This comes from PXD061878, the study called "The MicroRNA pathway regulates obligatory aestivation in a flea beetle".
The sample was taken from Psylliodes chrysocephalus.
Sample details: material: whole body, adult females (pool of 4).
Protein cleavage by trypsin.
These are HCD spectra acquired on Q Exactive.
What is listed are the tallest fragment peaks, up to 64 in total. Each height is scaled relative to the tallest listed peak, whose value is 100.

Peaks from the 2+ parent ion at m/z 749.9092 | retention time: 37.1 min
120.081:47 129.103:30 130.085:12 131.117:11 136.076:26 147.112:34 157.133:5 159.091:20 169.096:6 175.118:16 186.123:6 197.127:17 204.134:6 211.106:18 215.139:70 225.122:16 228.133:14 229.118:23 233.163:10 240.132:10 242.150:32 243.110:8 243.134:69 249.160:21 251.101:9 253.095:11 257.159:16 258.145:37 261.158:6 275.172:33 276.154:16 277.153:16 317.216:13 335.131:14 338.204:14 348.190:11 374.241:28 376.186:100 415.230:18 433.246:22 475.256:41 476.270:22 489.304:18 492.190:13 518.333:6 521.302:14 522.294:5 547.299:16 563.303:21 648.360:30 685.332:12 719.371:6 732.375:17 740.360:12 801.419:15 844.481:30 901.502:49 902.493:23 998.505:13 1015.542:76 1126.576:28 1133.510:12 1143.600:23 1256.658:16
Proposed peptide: EILQNGPVTASIEK
Probability correct: 99%
Lower-ranked matches: none
Modified residues: none
Calculated mass: 1497.8039 Da
Explained intensity: 47%
Taxon: Psylliodes chrysocephalus
Residues the ladder does not order: E1-I2, P7-V8, S11-I12
Annotated peaks: 129.103 y1-H2O, 130.085 y1-NH3, 147.112 y1, 197.127 int(PV), 215.139 a2, 225.122 b2-H2O, 242.150 int(LQ), 243.110 int(QN), 243.134 b2, 258.145 y2-H2O, 276.154 y2, 338.204 b3-H2O, 476.270 y4, 547.299 y5, 563.303 y11-H2O++, 648.360 y6, 844.481 y8, 901.502 y9, 998.505 y10-NH3, 1015.542 y10, 1126.576 y11-NH3, 1143.600 y11